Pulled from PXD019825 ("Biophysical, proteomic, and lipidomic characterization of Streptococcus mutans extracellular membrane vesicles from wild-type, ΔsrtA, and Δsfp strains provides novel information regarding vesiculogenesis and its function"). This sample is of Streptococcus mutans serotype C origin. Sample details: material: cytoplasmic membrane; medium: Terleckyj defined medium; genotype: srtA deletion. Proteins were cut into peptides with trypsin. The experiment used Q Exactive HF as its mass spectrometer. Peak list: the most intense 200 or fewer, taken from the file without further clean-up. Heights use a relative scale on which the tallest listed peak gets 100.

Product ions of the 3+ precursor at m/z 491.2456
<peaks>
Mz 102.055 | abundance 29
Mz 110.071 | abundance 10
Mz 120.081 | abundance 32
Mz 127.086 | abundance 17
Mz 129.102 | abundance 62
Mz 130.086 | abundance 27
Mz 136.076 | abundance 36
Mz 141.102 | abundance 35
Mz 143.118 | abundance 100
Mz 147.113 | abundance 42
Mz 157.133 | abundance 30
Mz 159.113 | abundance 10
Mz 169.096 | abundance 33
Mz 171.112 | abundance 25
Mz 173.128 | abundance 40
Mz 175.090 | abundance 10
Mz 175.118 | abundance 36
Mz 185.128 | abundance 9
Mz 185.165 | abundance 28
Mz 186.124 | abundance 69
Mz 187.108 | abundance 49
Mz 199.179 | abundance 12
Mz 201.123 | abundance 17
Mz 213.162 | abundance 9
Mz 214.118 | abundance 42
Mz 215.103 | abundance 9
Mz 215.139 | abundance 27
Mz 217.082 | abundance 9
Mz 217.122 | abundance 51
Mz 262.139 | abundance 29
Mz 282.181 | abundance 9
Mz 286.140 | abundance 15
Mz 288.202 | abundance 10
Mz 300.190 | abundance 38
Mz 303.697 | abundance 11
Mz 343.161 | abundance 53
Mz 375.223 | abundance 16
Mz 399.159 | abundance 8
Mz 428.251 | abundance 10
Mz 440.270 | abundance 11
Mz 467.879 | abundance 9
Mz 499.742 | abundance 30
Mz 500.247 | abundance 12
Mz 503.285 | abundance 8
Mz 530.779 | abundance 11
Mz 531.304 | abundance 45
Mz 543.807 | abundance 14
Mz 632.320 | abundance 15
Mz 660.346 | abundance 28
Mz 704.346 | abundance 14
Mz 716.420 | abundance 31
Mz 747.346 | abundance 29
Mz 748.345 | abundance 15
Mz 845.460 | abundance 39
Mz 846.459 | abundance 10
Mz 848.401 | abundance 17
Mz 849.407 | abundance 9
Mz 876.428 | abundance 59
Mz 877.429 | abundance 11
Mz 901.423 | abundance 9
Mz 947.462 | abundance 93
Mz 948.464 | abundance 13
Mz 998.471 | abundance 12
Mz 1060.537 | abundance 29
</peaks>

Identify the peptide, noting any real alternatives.
NVEIPATDEQLDK
Chance of being right: 99%
Alternatives: none close

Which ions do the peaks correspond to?
  147.113 y1
  262.139 y2
  375.223 y3
  503.285 y4
  632.320 y5
  747.346 y6
  848.401 y7
  214.118 b2
  343.161 b3
  129.102 y1-H2O
  130.086 y1-NH3
  901.423 y8-H2O
  998.471 y9-H2O
  499.742 y9-H2O²⁺
  186.124 a2
  282.181 int IPA
  102.055 immonium E
  500.247 y9-H2O²⁺ 13C
  748.345 y6 13C
  849.407 y7 13C
Apparently also in the isolation window: GLDVGAIEYIHKR/3 at m/z 490.94, with b2 171.112, y1 175.118, b3 286.140, y3 440.270, y5 716.420, y6 845.460